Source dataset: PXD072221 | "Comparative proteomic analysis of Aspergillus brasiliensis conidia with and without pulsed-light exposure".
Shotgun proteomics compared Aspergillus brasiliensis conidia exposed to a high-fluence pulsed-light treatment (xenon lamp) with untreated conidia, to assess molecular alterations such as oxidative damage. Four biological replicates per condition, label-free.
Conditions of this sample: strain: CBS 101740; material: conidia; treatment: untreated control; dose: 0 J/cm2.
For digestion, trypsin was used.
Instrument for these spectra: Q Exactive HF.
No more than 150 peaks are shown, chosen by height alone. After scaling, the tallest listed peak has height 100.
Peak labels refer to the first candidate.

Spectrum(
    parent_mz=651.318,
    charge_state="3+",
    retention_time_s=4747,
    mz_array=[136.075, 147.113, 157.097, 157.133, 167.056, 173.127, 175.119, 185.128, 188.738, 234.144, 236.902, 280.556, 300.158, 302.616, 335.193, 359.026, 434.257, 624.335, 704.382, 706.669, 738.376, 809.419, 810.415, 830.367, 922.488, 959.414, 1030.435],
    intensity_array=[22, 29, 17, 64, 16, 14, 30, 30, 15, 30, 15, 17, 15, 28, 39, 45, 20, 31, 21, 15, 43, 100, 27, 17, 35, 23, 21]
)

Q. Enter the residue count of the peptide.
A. Residue count: 17.

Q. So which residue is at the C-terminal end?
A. Lysine [K].

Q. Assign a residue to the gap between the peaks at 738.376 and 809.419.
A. Peak-to-peak difference 71.043; matches alanine (A), residue mass 71.037.

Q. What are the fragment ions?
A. [(147.11, "y1 +K"), (234.14, "y2 +S"), (335.19, "y3 +T"), (434.26, "y4 +V"), (624.34, "y5 +W(+3.99)"), (738.38, "y6 +N"), (809.42, "y7 +A"), (922.49, "y8 +L"), (185.13, "b2 +AI"), (830.37, "b7"), (959.41, "b8 +E"), (157.13, "a2"), (810.42, "y7 isotope")]

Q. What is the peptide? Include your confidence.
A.
* AIIQDC(+57.02)EEALANW(+3.99)VTSK | highly likely, 90%

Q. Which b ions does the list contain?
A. b2, b7 and b8.

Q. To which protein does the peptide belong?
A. Sphingolipid long chain base-responsive protein PIL1 (ASPBRDRAFT_673367, A0A1L9UMG1), residues 250 to 266.